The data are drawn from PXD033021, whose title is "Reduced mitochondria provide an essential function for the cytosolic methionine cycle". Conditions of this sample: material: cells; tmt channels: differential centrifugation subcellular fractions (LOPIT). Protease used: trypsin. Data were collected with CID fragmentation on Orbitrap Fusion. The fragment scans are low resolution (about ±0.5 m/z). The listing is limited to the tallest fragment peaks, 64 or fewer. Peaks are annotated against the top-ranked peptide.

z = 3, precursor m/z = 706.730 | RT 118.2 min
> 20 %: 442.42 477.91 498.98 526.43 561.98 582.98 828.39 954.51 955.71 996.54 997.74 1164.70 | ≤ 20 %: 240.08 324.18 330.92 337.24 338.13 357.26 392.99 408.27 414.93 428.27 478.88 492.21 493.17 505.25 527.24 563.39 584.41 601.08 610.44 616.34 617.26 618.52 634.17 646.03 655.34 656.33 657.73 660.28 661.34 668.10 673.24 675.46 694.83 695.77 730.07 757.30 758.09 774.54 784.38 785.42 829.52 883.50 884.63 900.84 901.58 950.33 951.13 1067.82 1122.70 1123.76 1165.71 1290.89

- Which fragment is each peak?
  y13++ (582.98); y11++ (498.98); b7++ (477.91); b7 (954.51); b6++ (442.42); y11 (996.54); b9++ (561.98); y9 (828.39); b8++ (526.43); y13 (1164.70); b9 (1122.70); y14++ (618.52); y13 isotope (1165.71); b6 (883.50); y9++ (414.93); b5 (784.38); b9 isotope (1123.76); b11++ (646.03); y9 isotope (829.52); y7 (660.28); b5 isotope (785.42); b3 (616.34); y5 (492.21); b10++ (610.44); y7 isotope (661.34); y6 (563.39); y3 (324.18); y5 isotope (493.17); y15++ (668.10); b3 isotope (617.26)

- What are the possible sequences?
  (+229.16)-LC(+57.02)LPAVAPAPAPAPAPAPAH
Probability: 0.99
Alternatives: -

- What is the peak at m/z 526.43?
  Assignment for m/z 526.43: b8++, i.e. the first 8 residues (LCLPAVAP), charge 2+.

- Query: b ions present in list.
  b3, b5, b6, b7, b8, b9, b10 and b11.